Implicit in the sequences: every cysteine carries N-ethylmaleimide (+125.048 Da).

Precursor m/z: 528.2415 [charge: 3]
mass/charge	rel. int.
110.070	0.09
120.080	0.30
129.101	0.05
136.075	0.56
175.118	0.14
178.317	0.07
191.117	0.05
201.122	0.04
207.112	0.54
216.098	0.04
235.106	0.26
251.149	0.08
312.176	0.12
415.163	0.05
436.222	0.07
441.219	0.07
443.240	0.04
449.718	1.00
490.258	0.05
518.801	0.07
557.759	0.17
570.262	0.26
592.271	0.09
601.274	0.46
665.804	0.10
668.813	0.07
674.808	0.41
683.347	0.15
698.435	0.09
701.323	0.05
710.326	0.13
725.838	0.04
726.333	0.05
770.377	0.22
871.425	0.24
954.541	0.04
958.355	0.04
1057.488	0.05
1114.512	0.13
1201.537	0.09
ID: YAFSGGQ(+0.98)TSIEEHR [98%]
Elemental formula: C68H99N19O25 | Theoretical neutral mass: 1581.7060 Da | Matched intensity: 71% | Bonds covered: 12 of 13 | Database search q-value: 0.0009 | Precursor neutral mass: 1581.703 Da
Fragment annotation: 110.070 [imm. H], 120.080 [imm. F], 136.075 [imm. Y], 175.118 [y(1)], 201.122 [internal SI], 207.112 [a(2)], 235.106 [b(2)], 312.176 [y(2)], 441.219 [y(3)], 557.759 [y(10)(2+)], 570.262 [y(4)], 592.271 [y(11)-H2O(2+)], 601.274 [y(11)(2+)], 665.804 [y(12)-H2O(2+)], 674.808 [y(12)(2+)], 683.347 [y(5)], 701.323 [y(13)-H2O(2+)], 710.326 [y(13)(2+)], 770.377 [y(6)], 871.425 [y(7)], 1057.488 [y(9)], 1114.512 [y(10)], 1201.537 [y(11)]

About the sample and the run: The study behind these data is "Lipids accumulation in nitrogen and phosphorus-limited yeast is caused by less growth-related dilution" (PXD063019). Organisms in this study: Yarrowia lipolytica and Rhodotorula toruloides. Sample conditions: strain: IFO0880; material: cells; method: label-free data-dependent acquisition, Orbitrap Fusion Lumos. The digesting enzyme was trypsin. Fragmentation: HCD.